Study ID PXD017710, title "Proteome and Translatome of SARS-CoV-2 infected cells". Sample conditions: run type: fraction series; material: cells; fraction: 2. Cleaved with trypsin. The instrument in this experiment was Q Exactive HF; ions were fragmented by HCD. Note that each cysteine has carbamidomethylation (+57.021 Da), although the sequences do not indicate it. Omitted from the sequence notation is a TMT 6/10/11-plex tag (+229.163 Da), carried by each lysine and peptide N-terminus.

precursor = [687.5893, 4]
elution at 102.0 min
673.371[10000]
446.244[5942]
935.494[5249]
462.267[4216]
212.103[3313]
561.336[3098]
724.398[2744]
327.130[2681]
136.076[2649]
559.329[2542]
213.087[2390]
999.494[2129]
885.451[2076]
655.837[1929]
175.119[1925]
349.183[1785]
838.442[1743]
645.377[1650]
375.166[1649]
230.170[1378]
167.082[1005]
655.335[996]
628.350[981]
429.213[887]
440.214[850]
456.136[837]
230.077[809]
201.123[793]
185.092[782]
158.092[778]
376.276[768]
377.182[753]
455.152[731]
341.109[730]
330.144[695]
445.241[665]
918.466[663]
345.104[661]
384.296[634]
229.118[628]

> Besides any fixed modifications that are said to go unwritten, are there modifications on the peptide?
Nope.

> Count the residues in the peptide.
23 residues.

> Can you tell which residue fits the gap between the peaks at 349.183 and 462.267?
Gap 113.084: leucine or isoleucine (L/I), residue mass 113.084.

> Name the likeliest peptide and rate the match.
1. TDLNPDNLQGGDDLDPNYVLSSR [high, 99%]

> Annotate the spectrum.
{"136.076": "imm(Y)", "158.092": "y1-17", "175.119": "y1", "185.092": "internal-PD-28", "201.123": "internal-LS", "212.103": "internal-NP", "213.087": "internal-PD", "229.118": "internal-DL", "230.077": "internal-DN", "230.170": "cleaved tag", "327.130": "internal-NPD", "345.104": "internal-GGDD", "349.183": "y3", "375.166": "internal-PNY", "377.182": "internal-NYV", "440.214": "internal-DLNP", "445.241": "y4-17", "446.244": "b2", "462.267": "y4", "559.329": "b3", "561.336": "y5", "645.377": "a4", "673.371": "b4", "724.398": "y6", "838.442": "y7", "885.451": "b6", "918.466": "y8-17", "935.494": "y8", "999.494": "b7"}

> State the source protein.
Creatine kinase B-type (CKB, P12277), residues 108 to 130.

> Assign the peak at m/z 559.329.
The peak at m/z 559.329 is assigned to b3, which represents the first 3 residues (TDL), charge 1+.

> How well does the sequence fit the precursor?
The error is +1.2 ppm relative to the theoretical m/z of 687.5885.

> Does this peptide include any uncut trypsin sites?
No site was missed.